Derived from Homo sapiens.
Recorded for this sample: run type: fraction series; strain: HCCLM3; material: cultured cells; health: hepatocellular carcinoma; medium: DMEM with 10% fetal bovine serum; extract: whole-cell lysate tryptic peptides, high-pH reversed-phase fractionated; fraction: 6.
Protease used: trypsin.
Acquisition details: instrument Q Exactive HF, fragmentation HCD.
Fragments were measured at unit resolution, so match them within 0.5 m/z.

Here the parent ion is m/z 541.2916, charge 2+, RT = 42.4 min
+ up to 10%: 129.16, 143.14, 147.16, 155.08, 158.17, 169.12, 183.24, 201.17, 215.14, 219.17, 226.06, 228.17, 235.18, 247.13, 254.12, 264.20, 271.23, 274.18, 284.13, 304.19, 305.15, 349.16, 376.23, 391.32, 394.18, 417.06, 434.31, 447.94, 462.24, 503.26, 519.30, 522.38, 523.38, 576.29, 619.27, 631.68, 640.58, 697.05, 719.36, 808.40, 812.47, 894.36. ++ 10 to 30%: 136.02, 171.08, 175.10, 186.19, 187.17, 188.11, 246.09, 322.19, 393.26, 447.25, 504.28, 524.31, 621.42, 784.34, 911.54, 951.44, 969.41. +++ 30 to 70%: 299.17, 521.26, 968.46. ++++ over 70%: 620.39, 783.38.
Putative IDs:
1. LGKGFGAFER, probability 99%
PTMs: none | Elemental formula: C50H76N14O13 | Share of listed intensity explained: 44% | Bonds covered: 6 of 9 | Protein match: Protein AATF (AATF, Q9NY61) | Protein positions: 381-390 | Species: Homo sapiens | Precursor neutral mass: 1080.569 Da
Matched peaks: y1 175.10, y2 304.19, y7 783.38, y8 911.54, y9 968.46, b2 171.08, b3 299.17, b5 503.26, y1-NH3 158.17, y4-H2O 504.28, y8-NH3 894.36, y8-H2O²⁺ 447.25, y9-NH3 951.44, a2 143.14, a3 271.23, y7 M+1 784.34, y9 M+1 969.41